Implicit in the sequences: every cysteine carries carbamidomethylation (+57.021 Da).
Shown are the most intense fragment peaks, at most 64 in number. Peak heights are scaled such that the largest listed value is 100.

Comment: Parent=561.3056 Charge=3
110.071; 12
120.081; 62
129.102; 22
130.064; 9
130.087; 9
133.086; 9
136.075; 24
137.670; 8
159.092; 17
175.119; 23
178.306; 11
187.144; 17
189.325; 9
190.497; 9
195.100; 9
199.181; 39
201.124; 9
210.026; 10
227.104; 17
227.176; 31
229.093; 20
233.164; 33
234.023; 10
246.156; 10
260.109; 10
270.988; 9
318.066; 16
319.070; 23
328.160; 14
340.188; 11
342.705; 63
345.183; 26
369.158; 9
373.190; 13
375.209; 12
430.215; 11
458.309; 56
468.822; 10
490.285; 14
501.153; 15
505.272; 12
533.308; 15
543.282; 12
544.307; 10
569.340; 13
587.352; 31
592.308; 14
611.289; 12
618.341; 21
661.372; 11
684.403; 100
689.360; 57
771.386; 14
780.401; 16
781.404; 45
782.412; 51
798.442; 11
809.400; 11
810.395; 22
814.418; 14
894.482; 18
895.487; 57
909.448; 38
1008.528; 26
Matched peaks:
684.403 → y6
342.705 → y6^2
458.309 → y4
587.352 → y5
175.119 → y1
229.093 → b2
159.092 → immonium W
328.160 → b3
771.386 → b6
569.340 → y5-H2O
798.442 → y7
340.188 → int PEI
246.156 → y2
Ranked matches:
1. NNVKWELNPEIVAR	99%
Mods: none; Explained intensity: 28%; Bond coverage: 9 of 13; From protein: Large ribosomal subunit protein bL9m (MRPL9, Q9BYD2); Organism: Homo sapiens; Precursor neutral mass: 1680.895 Da; Order not fixed by the main ion series: K4-E6, I11-V12

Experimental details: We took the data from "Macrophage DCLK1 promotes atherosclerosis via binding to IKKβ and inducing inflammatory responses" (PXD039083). Species: Homo sapiens. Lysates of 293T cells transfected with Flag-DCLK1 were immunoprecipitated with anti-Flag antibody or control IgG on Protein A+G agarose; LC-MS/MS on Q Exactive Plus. Recorded for this sample: strain: HEK293T; material: cell lysate immunoprecipitate; genotype: Flag-DCLK1 overexpression; extract: co-immunoprecipitation. enzyme=trypsin. Spectra were acquired by HCD fragmentation; the instrument was Q Exactive Plus.